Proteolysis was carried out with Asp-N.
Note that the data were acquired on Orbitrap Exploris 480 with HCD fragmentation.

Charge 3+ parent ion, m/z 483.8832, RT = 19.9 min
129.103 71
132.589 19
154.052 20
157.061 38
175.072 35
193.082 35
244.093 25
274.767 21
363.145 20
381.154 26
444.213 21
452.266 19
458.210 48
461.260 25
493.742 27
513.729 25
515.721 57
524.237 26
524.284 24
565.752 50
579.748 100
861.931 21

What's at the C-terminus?
S, that is, serine.

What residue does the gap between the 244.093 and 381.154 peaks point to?
A gap of 137.061 fits histidine (H), residue mass 137.059.

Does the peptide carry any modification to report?
None.

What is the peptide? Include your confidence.
DQHYTNRDQVSS [very high, 99%]

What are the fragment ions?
{"b9++": 579.748, "b8++": 515.721, "b7++": 458.210, "y2-H2O": 175.072, "y2": 193.082, "b3": 381.154, "b2": 244.093, "b3-H2O": 363.145}

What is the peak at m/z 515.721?
The ion at m/z 515.721 is b8++, corresponding to the first 8 residues (DQHYTNRD), charge 2+.

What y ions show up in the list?
y2.

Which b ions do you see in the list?
b2, b3, b7, b8 and b9.